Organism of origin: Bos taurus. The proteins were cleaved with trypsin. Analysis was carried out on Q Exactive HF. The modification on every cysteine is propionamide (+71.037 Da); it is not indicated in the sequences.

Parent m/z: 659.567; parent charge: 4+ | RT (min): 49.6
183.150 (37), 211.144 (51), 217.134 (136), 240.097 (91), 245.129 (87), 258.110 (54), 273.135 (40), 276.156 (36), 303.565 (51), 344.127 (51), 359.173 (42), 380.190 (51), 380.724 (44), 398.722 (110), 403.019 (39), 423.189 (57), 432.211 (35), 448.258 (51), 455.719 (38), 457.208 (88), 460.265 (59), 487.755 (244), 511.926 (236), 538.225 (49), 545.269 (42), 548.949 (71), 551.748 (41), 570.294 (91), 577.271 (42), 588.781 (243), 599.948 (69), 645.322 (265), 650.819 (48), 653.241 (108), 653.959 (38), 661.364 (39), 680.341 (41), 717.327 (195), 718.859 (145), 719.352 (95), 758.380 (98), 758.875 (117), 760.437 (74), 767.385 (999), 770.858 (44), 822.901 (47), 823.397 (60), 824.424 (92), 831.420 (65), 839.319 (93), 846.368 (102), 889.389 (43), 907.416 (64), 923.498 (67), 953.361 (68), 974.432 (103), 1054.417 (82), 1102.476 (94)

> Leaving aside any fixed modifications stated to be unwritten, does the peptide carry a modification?
Yes, the following: oxidation on M6.

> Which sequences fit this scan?
IPMDIM(+15.99)EQQPFLSDSKPSDRER [firm]

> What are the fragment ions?
460.265	y3+
380.190	y6++
487.755	y8++
545.269	y9++
588.781	y10++
645.322	y11++
718.859	y12++
767.385	y13++
511.926	y13+++
831.420	y14++
211.144	b2+
457.208	b4+
570.294	b5+
717.327	b6+
846.368	b7+
974.432	b8+
1102.476	b9+
758.380	y13-H2O++
758.875	y13-NH3++
822.901	y14-NH3++
183.150	a2+
217.134	int(PF-CO)
240.097	int(EQ-H2O)
245.129	int(PF)
258.110	int(EQ)
344.127	int(PMD)
823.397	y14-NH3++ isotope
Looks chimeric with: YPIEHGIITNWDDM(+15.99)EK/3 at m/z 659.64, with y2+ 276.156, y3+ 423.189, y5+ 653.241, y6+ 839.319, b8+ 923.498, y7+ 953.361, y8+ 1054.417